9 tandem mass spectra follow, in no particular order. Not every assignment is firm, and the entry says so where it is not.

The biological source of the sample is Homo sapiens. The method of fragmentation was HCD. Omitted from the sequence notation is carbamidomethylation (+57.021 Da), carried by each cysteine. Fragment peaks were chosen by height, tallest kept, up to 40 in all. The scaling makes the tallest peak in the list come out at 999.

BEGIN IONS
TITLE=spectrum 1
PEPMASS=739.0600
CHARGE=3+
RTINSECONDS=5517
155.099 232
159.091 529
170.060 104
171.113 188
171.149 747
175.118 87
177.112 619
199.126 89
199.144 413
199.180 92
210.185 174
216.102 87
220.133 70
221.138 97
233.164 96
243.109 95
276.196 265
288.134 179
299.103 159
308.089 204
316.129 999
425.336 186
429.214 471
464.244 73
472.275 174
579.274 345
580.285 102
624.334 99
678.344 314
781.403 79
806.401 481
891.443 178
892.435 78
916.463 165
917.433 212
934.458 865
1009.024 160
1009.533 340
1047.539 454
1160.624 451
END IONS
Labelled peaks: y1 +R 175.12, y4 +TST 464.24, y5 +D 579.27, y6 +V 678.34, y7 +Q 806.40, y8 +Q 934.46, y9 +L 1047.54, y10 +L 1160.62, y8-NH3 917.43, internal WEL 429.21, Imm-W 159.09
Potential peptides:
  [+42.0106]-QVLQTKWELLQQVDTSTR | very likely, 85%
Backbone bonds with an ion: 8 of 17; From protein: Keratin, type II cytoskeletal 1 (KRT1, P04264); Protein positions: 206-223

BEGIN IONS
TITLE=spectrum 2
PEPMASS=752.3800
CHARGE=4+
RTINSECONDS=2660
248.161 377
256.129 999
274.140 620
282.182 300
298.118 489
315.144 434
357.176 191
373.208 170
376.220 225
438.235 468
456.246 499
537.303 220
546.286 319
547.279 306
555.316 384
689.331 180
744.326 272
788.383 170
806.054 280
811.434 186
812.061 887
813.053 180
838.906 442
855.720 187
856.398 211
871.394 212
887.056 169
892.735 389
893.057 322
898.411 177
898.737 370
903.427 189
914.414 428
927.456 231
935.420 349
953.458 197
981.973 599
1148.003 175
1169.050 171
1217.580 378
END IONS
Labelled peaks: y2 +TK 248.16, y5 +PSN 546.29, y7 +HK 811.43, y13^2 788.38, y14^2 +T 838.91, y16^2 +TQ 953.46, y17^2 +G 981.97, y21^2 1169.05, y22^2 +P 1217.58, y22^3 812.06, b3 +SSV 274.14, b4 +V 373.21, b3-H2O 256.13, b5-H2O 456.25, b6-H2O 555.32
Potential peptides:
  SSVVTVPSSSLGTQTYICNVN[+0.9840]HKPSNTK | toss-up, 40%
  SSVVTVPSSSLGTQTYICN[+0.9840]VNHKPSNTK | toss-up, 40%
  SSVVTVPSSSLGTQTYICNVNHKPSN[+0.9840]TK | long shot, 10%
Positional isomers that this scan does not fully resolve.

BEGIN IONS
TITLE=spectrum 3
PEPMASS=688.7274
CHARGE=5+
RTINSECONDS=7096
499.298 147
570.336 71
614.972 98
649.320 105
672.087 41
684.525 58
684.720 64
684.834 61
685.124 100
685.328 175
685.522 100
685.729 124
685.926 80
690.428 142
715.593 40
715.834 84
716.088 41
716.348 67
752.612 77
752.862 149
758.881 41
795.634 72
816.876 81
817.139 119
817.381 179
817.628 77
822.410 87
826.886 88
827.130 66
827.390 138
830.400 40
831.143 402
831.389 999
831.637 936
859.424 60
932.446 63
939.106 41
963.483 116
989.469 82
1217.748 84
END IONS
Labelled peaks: y5 499.30, y6 +A 570.34, y15^2 649.32, y16^2 +A 684.83, y19^2 +GSF 830.40, y21^2 +FG 932.45, b9 989.47, prec-H2O^5 685.12, prec-NH3^5 685.33
Potential peptides:
  [+42.0106]-GASFDRAIEMERGNFGGSFAGSFGGAGGHAPGVAR | toss-up, 60%

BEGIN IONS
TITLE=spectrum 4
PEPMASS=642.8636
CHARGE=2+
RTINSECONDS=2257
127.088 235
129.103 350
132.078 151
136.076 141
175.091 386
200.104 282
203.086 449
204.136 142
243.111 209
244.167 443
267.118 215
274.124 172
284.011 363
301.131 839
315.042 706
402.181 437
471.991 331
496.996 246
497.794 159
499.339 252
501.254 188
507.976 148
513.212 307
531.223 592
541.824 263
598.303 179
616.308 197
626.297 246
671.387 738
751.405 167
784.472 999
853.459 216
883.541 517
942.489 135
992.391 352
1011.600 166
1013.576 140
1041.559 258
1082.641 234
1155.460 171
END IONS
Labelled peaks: y2 +PK 244.17, y4 +RV 499.34, y6 +GD 671.39, y7 +I 784.47, y8 +V 883.54, y9 +Q 1011.60, y10 +A 1082.64, y10^2 541.82, b2 +AM 203.09, b3 +A 274.12, b4 +Q 402.18, b5 +V 501.25, b9 942.49, b10 +V 1041.56, y1-H2O 129.10, y9-NH3^2 497.79, a2 175.09, internal AQ 200.10
Potential peptides:
  AMAQVIGDRVPK | near certain, 99%
Backbone bonds with an ion: 8 of 11; From protein: N-acylethanolamine-hydrolyzing acid amidase (NAAA, Q02083); Protein positions: 63-74

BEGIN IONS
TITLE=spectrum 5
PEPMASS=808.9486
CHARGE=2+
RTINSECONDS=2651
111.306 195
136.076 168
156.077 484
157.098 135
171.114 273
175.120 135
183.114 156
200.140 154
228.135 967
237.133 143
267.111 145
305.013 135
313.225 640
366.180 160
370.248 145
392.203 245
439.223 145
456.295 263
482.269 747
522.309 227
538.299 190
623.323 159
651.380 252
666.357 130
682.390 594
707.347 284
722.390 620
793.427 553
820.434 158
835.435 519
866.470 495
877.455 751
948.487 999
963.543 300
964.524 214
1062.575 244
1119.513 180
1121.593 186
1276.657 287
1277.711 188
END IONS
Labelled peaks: y1 +H 156.08, y3 +HV 392.20, y6 +SVE 707.35, y7 +L 820.43, y8 +G 877.46, y8^2 439.22, y9 +A 948.49, y13 1276.66, b2 +VA 171.11, b3 +G 228.14, y2-H2O 237.13, b7-H2O 538.30, b8-H2O 651.38, b16-H2O^2 722.39, a3 200.14, internal EH 267.11, internal VEH 366.18
Potential peptides:
  VAGLGGTLAGLSVEHVH | very likely, 90%
Backbone bonds with an ion: 9 of 16; From protein: Bcl-2-like protein 12 (BCL2L12, Q9HB09); Protein positions: 206-222

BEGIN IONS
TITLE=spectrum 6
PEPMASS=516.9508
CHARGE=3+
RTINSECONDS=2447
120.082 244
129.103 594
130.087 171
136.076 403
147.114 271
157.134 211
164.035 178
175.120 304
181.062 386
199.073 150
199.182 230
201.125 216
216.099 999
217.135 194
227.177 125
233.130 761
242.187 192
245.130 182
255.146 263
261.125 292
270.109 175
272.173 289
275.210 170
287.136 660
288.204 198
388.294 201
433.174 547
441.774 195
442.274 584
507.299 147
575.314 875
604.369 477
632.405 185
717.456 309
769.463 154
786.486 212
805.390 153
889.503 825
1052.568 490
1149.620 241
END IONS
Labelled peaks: y1 +K 147.11, y2 +K 275.21, y3 +L 388.29, y5 +SE 604.37, y6 +I 717.46, y8 +GD 889.50, y9 +Y 1052.57, y10 +P 1149.62, y10^2 575.31, b2 +SQ 216.10, b3 +A 287.14, y1-H2O 129.10, y1-NH3 130.09, b2-NH3 199.07, b3-NH3 270.11, internal IS 201.13, internal PY-CO 233.13, internal LK 242.19, internal PY 261.13, internal PYGD 433.17, Imm-Y 136.08
Potential peptides:
  SQALPYGDISELKK | near certain, 99%
Backbone bonds with an ion: 10 of 13; From protein: N-acetylgalactosaminyltransferase 7 (GALNT7, Q86SF2); Protein positions: 487-500

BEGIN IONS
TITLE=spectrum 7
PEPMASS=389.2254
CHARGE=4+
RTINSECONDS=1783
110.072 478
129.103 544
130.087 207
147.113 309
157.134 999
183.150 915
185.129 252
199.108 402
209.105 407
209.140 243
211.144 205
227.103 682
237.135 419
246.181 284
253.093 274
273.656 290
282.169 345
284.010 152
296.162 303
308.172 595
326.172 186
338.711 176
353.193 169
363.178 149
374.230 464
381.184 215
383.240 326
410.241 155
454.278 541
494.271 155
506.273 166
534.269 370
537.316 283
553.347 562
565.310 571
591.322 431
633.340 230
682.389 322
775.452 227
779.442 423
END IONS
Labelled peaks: y1 +K 147.11, y2 +V 246.18, y3 +H 383.24, y4 +A 454.28, y5 +V 553.35, y6 +E 682.39, y7 +P 779.44, y1-H2O 129.10, y1-NH3 130.09, internal VAH 308.17, internal PEV 326.17, internal PEVAH 534.27, internal PEVAHV 633.34, Imm-H 110.07
Potential peptides:
  RRDHPLPEVAHVK | very likely, 90%
Backbone bonds with an ion: 7 of 12; From protein: Cytochrome c oxidase subunit 4 isoform 1, mitochondrial (COX4I1, P13073); Protein positions: 41-53

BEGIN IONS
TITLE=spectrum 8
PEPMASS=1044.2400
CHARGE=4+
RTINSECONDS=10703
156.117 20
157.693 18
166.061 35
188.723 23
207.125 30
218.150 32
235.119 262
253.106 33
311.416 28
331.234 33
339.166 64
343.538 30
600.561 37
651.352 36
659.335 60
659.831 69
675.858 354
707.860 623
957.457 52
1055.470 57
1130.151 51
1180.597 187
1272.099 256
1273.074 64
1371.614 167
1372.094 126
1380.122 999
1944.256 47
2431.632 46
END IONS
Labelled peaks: no ion series assigned
Potential peptides:
  [+43.0058]-TGIIDYGIRLNRSERWDAYCYNPHAKECGGVFTDP | toss-up, 60%

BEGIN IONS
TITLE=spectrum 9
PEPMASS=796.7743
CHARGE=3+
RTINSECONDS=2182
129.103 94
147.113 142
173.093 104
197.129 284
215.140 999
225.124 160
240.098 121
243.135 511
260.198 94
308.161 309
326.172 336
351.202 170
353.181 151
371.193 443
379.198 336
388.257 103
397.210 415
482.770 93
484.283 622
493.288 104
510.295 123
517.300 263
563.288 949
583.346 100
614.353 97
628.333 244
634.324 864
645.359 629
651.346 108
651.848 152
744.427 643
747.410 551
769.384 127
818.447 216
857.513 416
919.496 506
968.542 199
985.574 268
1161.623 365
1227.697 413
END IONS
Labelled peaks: y1 +K 147.11, y2 +L 260.20, y3 +Q 388.26, y4 +E 517.30, y5 +Q 645.36, y6 +V 744.43, y7 +L 857.51, y8 +Q 985.57, y8^2 493.29, y10 +LE 1227.70, y10^2 614.35, y1-H2O 129.10, y5-NH3 628.33, y8-NH3 968.54, y8-H2O^2 484.28, internal LE-CO 215.14, internal LE-H2O 225.12, internal LE 243.14, internal LEQ-H2O 353.18, internal LEQ 371.19
Potential peptides:
  PDFYALVAQRLEQLVQEQLK | very likely, 90%
Backbone bonds with an ion: 9 of 19; From protein: Bcl-2-like protein 12 (BCL2L12, Q9HB09); Protein positions: 88-107